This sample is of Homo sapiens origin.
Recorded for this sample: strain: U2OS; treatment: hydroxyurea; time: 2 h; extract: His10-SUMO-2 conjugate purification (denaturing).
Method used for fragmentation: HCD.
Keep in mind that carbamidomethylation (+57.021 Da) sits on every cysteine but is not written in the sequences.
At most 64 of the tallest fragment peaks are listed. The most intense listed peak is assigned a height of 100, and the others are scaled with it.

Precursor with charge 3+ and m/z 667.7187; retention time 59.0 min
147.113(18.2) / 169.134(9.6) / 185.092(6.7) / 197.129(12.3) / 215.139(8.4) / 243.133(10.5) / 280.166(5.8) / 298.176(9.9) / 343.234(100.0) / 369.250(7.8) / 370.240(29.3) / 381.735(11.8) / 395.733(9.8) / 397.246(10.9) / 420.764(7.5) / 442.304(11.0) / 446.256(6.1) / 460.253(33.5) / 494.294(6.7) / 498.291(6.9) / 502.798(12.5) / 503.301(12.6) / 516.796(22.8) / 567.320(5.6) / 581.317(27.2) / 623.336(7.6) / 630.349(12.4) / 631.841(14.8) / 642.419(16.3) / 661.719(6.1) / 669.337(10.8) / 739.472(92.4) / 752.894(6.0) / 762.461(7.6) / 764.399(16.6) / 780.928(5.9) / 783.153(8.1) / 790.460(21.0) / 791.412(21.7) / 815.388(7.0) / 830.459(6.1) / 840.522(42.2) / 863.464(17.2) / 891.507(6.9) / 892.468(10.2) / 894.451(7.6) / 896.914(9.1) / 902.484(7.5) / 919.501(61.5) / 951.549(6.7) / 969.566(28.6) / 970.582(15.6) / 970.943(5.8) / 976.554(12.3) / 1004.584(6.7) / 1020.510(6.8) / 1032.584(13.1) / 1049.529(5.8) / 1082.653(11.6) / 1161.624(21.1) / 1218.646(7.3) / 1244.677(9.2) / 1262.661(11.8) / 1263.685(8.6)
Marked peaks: [(147.113, "y1"), (169.134, "VP-28 internal"), (185.092, "PS internal"), (197.129, "VP internal"), (215.139, "LE-28 internal"), (243.133, "LE internal"), (280.166, "PSL-18 internal"), (298.176, "PSL internal"), (343.234, "y3"), (370.240, "y7^2"), (395.733, "b7^2"), (397.246, "PSLV internal"), (420.764, "y8^2"), (442.304, "y4"), (460.253, "b8^2"), (494.294, "PSLVP internal"), (516.796, "b9^2"), (581.317, "b10^2"), (631.841, "b11^2"), (642.419, "y6"), (661.719, "parent-18^3"), (739.472, "y7"), (762.461, "a7"), (790.460, "b7"), (840.522, "y8"), (891.507, "a8"), (919.501, "b8"), (951.549, "y9-18"), (969.566, "y9"), (1004.584, "a9"), (1032.584, "b9"), (1082.653, "y10"), (1161.624, "b10")]
Peptide call: KFRSTGLELETPSLVPVK, 99%
Modifications: none
Formula: C91H153N23O27
Calculated monoisotopic mass: 2000.1306 Da
Error: +1.8 ppm
Explained intensity: 70%
From protein: Serine/threonine-protein phosphatase 1 regulatory subunit 10 (PPP1R10, Q96QC0)
Organism: Homo sapiens
Measured neutral mass: 2000.134 Da
Residues the ladder does not order: K1-L7, S13-L14, P16-V17